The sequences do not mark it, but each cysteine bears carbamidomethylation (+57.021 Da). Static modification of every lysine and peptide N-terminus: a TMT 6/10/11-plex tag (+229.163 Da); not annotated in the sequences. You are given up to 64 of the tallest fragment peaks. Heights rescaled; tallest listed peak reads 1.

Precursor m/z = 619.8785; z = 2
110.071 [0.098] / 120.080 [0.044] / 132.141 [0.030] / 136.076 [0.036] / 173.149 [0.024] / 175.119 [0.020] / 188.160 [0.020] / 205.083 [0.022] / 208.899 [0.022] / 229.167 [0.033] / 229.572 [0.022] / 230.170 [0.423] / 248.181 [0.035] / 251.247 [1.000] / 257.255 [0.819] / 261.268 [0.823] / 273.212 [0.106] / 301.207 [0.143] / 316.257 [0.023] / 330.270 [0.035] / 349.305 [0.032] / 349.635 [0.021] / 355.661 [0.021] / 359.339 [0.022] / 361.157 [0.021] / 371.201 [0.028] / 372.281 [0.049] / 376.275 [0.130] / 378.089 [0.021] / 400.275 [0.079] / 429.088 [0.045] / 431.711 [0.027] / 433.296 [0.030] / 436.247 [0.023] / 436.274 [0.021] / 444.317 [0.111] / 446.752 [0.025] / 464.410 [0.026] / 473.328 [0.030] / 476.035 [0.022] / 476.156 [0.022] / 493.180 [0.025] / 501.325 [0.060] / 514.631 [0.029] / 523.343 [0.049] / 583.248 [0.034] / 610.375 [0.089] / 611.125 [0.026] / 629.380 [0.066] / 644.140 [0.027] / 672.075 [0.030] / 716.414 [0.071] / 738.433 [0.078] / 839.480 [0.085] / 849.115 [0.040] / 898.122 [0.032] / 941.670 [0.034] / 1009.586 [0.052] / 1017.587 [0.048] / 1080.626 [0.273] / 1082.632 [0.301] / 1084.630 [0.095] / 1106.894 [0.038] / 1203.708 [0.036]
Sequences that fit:
#1 AVTQSFK (99%)
Formula: C51[13C]8H97N11[15N]2O15
Calculated monoisotopic mass: 1237.7436 Da
Precursor mass error: -0.9 ppm
Bonds covered: 6 of 6
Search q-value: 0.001
Protein: Phosphorylase b kinase regulatory subunit (MGAL_10B063264, A0A8B6H080)
Neutral mass: 1237.742 Da
Residues whose order the peaks leave open: none
Peak assignments: cleaved tag at 230.170; b1 at 301.207; y1 at 376.275; a1 at 273.212; y3 at 610.375; y5 at 839.480; b2 at 400.275; y4 at 738.433; b5 at 716.414; b4 at 629.380; b3 at 501.325; a2 at 372.281; y2 at 523.343; immonium F at 120.080; a3 at 473.328

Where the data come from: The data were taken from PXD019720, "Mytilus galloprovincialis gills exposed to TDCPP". Taxon: Mytilus galloprovincialis. Sample conditions: run type: fraction series; material: gills; mixed conditions: control, solvent control (acetone) and TDCPP 10 µg/L at 7 and 28 days; extract: high pH reversed-phase peptide fraction; fraction: fraction 7. Proteins were digested with trypsin. The data come from LTQ Orbitrap Elite.